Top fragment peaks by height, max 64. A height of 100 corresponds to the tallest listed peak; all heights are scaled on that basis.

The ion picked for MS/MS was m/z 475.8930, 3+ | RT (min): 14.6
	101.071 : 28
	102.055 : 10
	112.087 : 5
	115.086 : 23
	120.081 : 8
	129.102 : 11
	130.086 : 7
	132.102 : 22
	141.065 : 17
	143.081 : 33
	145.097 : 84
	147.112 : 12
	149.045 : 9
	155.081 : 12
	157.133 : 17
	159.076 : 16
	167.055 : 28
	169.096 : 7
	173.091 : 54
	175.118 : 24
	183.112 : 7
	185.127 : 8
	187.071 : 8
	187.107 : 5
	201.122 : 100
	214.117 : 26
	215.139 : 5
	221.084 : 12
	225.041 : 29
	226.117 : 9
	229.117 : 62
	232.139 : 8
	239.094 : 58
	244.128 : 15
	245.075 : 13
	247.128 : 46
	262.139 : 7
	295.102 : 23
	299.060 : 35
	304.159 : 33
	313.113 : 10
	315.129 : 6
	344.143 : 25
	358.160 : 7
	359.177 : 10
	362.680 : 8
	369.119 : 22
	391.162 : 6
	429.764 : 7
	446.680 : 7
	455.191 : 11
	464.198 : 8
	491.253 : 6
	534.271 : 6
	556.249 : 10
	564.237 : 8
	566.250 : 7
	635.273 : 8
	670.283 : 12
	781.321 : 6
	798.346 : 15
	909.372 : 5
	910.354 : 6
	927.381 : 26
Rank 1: TAAAAIEQNHDER
Posterior probability: 99%
Competing matches: n/a
Calculated monoisotopic mass: 1424.6644 Da; Share of listed intensity explained: 35%; Bond coverage: 8 of 12; Protein match: Proline--tRNA ligase (proS, A0A0K2GAC6); Taxon: Nitrospira moscoviensis; Observed mass: 1424.657 Da; Stretches of unproven order: T1-A2, A4-I6, H10-D11
Fragment ions:
* 175.118 = y1 +R
* 304.159 = y2 +E
* 556.249 = y4 +HD
* 670.283 = y5 +N
* 798.346 = y6 +Q
* 927.381 = y7 +E
* 464.198 = y7++
* 173.091 = b2 +TA
* 244.128 = b3 +A
* 781.321 = y6-NH3
* 391.162 = y6-NH3++
* 909.372 = y7-H2O
* 910.354 = y7-NH3
* 455.191 = y7-H2O++
* 155.081 = b2-H2O
* 226.117 = b3-H2O
* 145.097 = a2
* 214.117 = int. AAA
* 101.071 = immonium Q
* 102.055 = immonium E
* 112.087 = immonium R-NH3

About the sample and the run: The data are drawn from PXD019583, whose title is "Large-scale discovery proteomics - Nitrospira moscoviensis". Sample organism: Nitrospira moscoviensis. The sample: run type: fraction series; strain: M-1; genome: NZ_CP011801.1; material: cells; medium: NOB mineral salts medium with nitrite; setting: membrane bioreactor, steady state; extract: soluble protein fraction, high pH reversed-phase fractionated; fraction: high pH fraction 1. Enzymatic digestion was performed using trypsin. What were the spectra measured on? Q Exactive.